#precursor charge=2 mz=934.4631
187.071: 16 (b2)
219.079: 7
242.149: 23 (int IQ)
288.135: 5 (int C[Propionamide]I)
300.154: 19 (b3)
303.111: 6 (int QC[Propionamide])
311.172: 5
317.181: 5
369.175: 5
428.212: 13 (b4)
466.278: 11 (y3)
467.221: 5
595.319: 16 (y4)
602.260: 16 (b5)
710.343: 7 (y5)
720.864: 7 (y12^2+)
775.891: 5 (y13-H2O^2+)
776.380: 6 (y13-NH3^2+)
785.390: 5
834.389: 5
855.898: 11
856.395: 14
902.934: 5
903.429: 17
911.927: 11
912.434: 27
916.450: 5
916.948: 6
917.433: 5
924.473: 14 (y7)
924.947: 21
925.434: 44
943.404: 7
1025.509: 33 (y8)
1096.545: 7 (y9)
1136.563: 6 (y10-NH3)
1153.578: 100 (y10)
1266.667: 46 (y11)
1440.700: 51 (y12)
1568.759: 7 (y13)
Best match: GEIQC[Propionamide]IGATTLDEYRK
P(correct): 90%
Modifications: propionamide on C5
Elemental formula: C79H130N22O28S
Calculated monoisotopic mass: 1866.9146 Da
Residues the ladder does not order: G1-E2, T10-L11, Y14-K16

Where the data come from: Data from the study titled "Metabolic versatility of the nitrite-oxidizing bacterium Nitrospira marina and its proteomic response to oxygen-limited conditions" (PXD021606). The sample under study is from Nitrospira marina Nb-295. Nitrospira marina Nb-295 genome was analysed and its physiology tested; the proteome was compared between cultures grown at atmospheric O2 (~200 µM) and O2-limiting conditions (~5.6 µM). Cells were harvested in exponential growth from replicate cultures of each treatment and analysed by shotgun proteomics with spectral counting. Protease: trypsin. Which instrument? Q Exactive.